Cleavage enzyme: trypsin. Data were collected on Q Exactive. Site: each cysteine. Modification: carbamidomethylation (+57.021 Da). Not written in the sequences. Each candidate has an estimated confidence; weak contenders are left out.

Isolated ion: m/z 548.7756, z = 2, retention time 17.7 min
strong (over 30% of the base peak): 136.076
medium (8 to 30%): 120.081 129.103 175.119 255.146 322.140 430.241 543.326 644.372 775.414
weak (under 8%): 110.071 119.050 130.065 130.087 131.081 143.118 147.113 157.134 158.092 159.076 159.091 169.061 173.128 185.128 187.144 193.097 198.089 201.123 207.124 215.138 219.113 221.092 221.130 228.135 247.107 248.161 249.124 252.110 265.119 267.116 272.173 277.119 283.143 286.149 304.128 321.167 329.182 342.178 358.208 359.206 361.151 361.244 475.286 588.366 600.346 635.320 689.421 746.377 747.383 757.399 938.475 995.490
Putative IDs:
1. TGYMTLASPR | almost certain
Modifications: none; Chemical formula: C47H77N13O15S; Theoretical neutral mass: 1095.5383 Da; Cleavages seen: 9 of 9; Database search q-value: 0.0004
What each peak is: 175.119 [y1] | 272.173 [y2] | 359.206 [y3] | 430.241 [y4] | 543.326 [y5] | 644.372 [y6] | 775.414 [y7] | 938.475 [y8] | 995.490 [y9] | 159.076 [b2] | 322.140 [b3] | 158.092 [y1-NH3] | 255.146 [y2-NH3] | 342.178 [y3-NH3] | 757.399 [y7-H2O] | 304.128 [b3-H2O] | 131.081 [a2] | 157.134 [LA-CO internal] | 185.128 [LA internal] | 187.144 [TL-CO internal] | 193.097 [GY-CO internal] | 215.138 [TL internal] | 221.092 [GY internal] | 136.076 [Imm-Y]